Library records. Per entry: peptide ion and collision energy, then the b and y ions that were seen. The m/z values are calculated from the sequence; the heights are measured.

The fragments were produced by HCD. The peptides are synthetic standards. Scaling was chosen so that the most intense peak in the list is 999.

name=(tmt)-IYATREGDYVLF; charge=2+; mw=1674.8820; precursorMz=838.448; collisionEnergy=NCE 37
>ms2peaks
mz:166.0863; RelativeIntensity:50; id:y1
mz:279.1703; RelativeIntensity:60; id:y2
mz:343.2543; RelativeIntensity:170; id:b1
mz:482.2767; RelativeIntensity:20; id:b6^2
mz:506.3176; RelativeIntensity:80; id:b2
mz:510.7874; RelativeIntensity:20; id:b7^2
mz:568.3009; RelativeIntensity:999; id:b8^2
mz:577.3547; RelativeIntensity:100; id:b3
mz:649.8326; RelativeIntensity:310; id:b9^2
mz:678.4024; RelativeIntensity:70; id:b4
mz:699.3668; RelativeIntensity:300; id:b10^2
mz:755.9088; RelativeIntensity:160; id:b11^2
mz:998.4942; RelativeIntensity:20; id:y8
mz:1099.5419; RelativeIntensity:20; id:y9
mz:1135.5945; RelativeIntensity:130; id:b8
mz:1170.5790; RelativeIntensity:50; id:y10
mz:1298.6578; RelativeIntensity:80; id:b9
mz:1333.6423; RelativeIntensity:190; id:y11
mz:1397.7262; RelativeIntensity:50; id:b10

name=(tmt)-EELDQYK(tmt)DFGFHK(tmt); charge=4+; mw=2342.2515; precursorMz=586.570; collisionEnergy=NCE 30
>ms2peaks
mz:257.1710; RelativeIntensity:350; id:y2^2
mz:330.7052; RelativeIntensity:90; id:y3^2
mz:359.2128; RelativeIntensity:110; id:b1
mz:376.2757; RelativeIntensity:250; id:y1
mz:432.7501; RelativeIntensity:749; id:y5^2
mz:488.2554; RelativeIntensity:60; id:b2
mz:490.2636; RelativeIntensity:20; id:y6^2
mz:513.3347; RelativeIntensity:230; id:y2
mz:543.3047; RelativeIntensity:100; id:y9^3
mz:601.3395; RelativeIntensity:50; id:b3
mz:656.6683; RelativeIntensity:40; id:b12^3
mz:660.4031; RelativeIntensity:40; id:y3
mz:668.8925; RelativeIntensity:50; id:y7^2
mz:682.8768; RelativeIntensity:60; id:b7^2
mz:716.3664; RelativeIntensity:180; id:b4
mz:717.4245; RelativeIntensity:80; id:y4
mz:740.3902; RelativeIntensity:999; id:b8^2
mz:750.4242; RelativeIntensity:40; id:y8^2
mz:813.9244; RelativeIntensity:70; id:b9^2
mz:842.4351; RelativeIntensity:250; id:b10^2
mz:844.4250; RelativeIntensity:60; id:b5
mz:864.4929; RelativeIntensity:10; id:y5
mz:871.9670; RelativeIntensity:10; id:y10^2
mz:915.9694; RelativeIntensity:220; id:b11^2
mz:979.5199; RelativeIntensity:20; id:y6

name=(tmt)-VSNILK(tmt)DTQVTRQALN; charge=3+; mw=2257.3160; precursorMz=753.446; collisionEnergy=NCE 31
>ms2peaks
mz:133.0608; RelativeIntensity:91; id:y1
mz:246.1448; RelativeIntensity:45; id:y2
mz:329.2386; RelativeIntensity:204; id:b1
mz:530.3136; RelativeIntensity:68; id:b3
mz:557.3734; RelativeIntensity:159; id:b6^2
mz:601.3416; RelativeIntensity:23; id:y5
mz:614.8869; RelativeIntensity:999; id:b7^2
mz:643.3976; RelativeIntensity:114; id:b4
mz:665.4108; RelativeIntensity:114; id:b8^2
mz:702.3893; RelativeIntensity:45; id:y6
mz:729.4401; RelativeIntensity:272; id:b9^2
mz:751.9280; RelativeIntensity:68; id:y11^2
mz:756.4817; RelativeIntensity:45; id:b5
mz:778.9742; RelativeIntensity:159; id:b10^2
mz:801.4577; RelativeIntensity:68; id:y7
mz:808.4701; RelativeIntensity:114; id:y12^2
mz:829.4981; RelativeIntensity:91; id:b11^2
mz:922.0336; RelativeIntensity:45; id:y14^2
mz:965.5496; RelativeIntensity:136; id:y15^2
mz:1007.0965; RelativeIntensity:68; id:b14^2
mz:1030.5640; RelativeIntensity:227; id:y9
mz:1063.6385; RelativeIntensity:45; id:b15^2

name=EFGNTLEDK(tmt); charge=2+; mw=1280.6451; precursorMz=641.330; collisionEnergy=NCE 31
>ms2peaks
mz:277.1183; RelativeIntensity:50; id:b2
mz:376.2757; RelativeIntensity:330; id:y1
mz:448.1827; RelativeIntensity:10; id:b4
mz:491.3027; RelativeIntensity:460; id:y2
mz:549.2303; RelativeIntensity:30; id:b5
mz:576.8085; RelativeIntensity:50; id:y8^2
mz:620.3453; RelativeIntensity:999; id:y3
mz:662.3144; RelativeIntensity:10; id:b6
mz:733.4293; RelativeIntensity:519; id:y4
mz:834.4770; RelativeIntensity:290; id:y5
mz:948.5200; RelativeIntensity:60; id:y6
mz:1005.5414; RelativeIntensity:200; id:y7

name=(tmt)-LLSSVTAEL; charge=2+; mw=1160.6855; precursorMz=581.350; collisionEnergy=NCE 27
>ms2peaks
mz:132.1019; RelativeIntensity:224; id:y1
mz:261.1445; RelativeIntensity:245; id:y2
mz:630.4024; RelativeIntensity:245; id:b4
mz:729.4708; RelativeIntensity:958; id:b5
mz:830.5185; RelativeIntensity:999; id:b6
mz:901.5556; RelativeIntensity:897; id:b7
mz:1030.5981; RelativeIntensity:428; id:b8

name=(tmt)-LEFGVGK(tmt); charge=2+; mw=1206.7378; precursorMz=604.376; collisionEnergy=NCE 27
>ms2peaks
mz:343.2543; RelativeIntensity:949; id:b1
mz:376.2757; RelativeIntensity:170; id:y1
mz:433.2972; RelativeIntensity:450; id:y2
mz:472.2969; RelativeIntensity:999; id:b2
mz:532.3656; RelativeIntensity:160; id:y3
mz:589.3871; RelativeIntensity:300; id:y4
mz:619.3653; RelativeIntensity:250; id:b3
mz:676.3867; RelativeIntensity:80; id:b4
mz:736.4555; RelativeIntensity:330; id:y5
mz:775.4551; RelativeIntensity:150; id:b5
mz:832.4766; RelativeIntensity:30; id:b6
mz:865.4981; RelativeIntensity:270; id:y6

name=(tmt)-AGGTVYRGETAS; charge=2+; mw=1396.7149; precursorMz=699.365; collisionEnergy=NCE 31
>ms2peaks
mz:177.0870; RelativeIntensity:100; id:y2
mz:301.2073; RelativeIntensity:420; id:b1
mz:358.2288; RelativeIntensity:60; id:b2
mz:415.2502; RelativeIntensity:80; id:b3
mz:467.7690; RelativeIntensity:529; id:b7^2
mz:516.2979; RelativeIntensity:140; id:b4
mz:560.8011; RelativeIntensity:420; id:b9^2
mz:611.3249; RelativeIntensity:340; id:b10^2
mz:615.3663; RelativeIntensity:430; id:b5
mz:646.8434; RelativeIntensity:999; id:b11^2
mz:778.4297; RelativeIntensity:290; id:b6
mz:783.3632; RelativeIntensity:90; id:y7
mz:882.4316; RelativeIntensity:80; id:y8
mz:1040.5007; RelativeIntensity:50; id:y10
mz:1097.5222; RelativeIntensity:270; id:y11

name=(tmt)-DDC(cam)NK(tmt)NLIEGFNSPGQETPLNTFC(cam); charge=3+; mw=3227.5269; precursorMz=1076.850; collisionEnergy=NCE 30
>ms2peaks
mz:179.0485; RelativeIntensity:529; id:y1
mz:326.1169; RelativeIntensity:440; id:y2
mz:345.1971; RelativeIntensity:180; id:b1
mz:460.2241; RelativeIntensity:150; id:b2
mz:541.2075; RelativeIntensity:110; id:y4
mz:546.2814; RelativeIntensity:80; id:b5^2
mz:603.3029; RelativeIntensity:210; id:b6^2
mz:659.8449; RelativeIntensity:260; id:b7^2
mz:716.3870; RelativeIntensity:440; id:b8^2
mz:751.3444; RelativeIntensity:470; id:y6
mz:780.9083; RelativeIntensity:659; id:b9^2
mz:809.4190; RelativeIntensity:240; id:b10^2
mz:882.9532; RelativeIntensity:290; id:b11^2
mz:939.9747; RelativeIntensity:769; id:b12^2
mz:983.4907; RelativeIntensity:999; id:b13^2
mz:1032.0171; RelativeIntensity:120; id:b14^2
mz:1060.5278; RelativeIntensity:180; id:b15^2
mz:1124.5570; RelativeIntensity:290; id:b16^2
mz:1189.0784; RelativeIntensity:639; id:b17^2
mz:1239.6022; RelativeIntensity:799; id:b18^2
mz:1318.6826; RelativeIntensity:130; id:b7
mz:1344.6707; RelativeIntensity:140; id:b20^2

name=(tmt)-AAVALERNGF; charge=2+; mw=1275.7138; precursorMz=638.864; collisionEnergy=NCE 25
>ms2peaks
mz:301.2073; RelativeIntensity:989; id:b1
mz:337.1506; RelativeIntensity:180; id:y3
mz:372.2444; RelativeIntensity:889; id:b2
mz:470.7925; RelativeIntensity:969; id:b7^2
mz:471.3128; RelativeIntensity:969; id:b3
mz:493.2518; RelativeIntensity:939; id:y4
mz:527.8140; RelativeIntensity:579; id:b8^2
mz:542.3500; RelativeIntensity:749; id:b4
mz:556.3247; RelativeIntensity:370; id:b9^2
mz:655.4340; RelativeIntensity:859; id:b5
mz:735.3784; RelativeIntensity:290; id:y6
mz:784.4766; RelativeIntensity:999; id:b6
mz:806.4155; RelativeIntensity:470; id:y7
mz:905.4839; RelativeIntensity:320; id:y8
mz:976.5211; RelativeIntensity:509; id:y9

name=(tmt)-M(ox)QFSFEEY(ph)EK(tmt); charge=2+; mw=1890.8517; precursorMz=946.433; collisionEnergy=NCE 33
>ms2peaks
mz:376.2757; RelativeIntensity:999; id:y1
mz:377.2056; RelativeIntensity:420; id:b1
mz:505.2642; RelativeIntensity:180; id:b2
mz:505.3183; RelativeIntensity:190; id:y2
mz:652.3326; RelativeIntensity:250; id:b3
mz:739.3646; RelativeIntensity:180; id:b4
mz:748.3480; RelativeIntensity:340; id:y3
mz:877.3906; RelativeIntensity:220; id:y4
mz:886.4330; RelativeIntensity:190; id:b5
mz:1006.4332; RelativeIntensity:100; id:y5
mz:1015.4756; RelativeIntensity:120; id:b6
mz:1153.5016; RelativeIntensity:330; id:y6
mz:1240.5336; RelativeIntensity:470; id:y7
mz:1387.6021; RelativeIntensity:280; id:y8
mz:1516.5905; RelativeIntensity:80; id:b9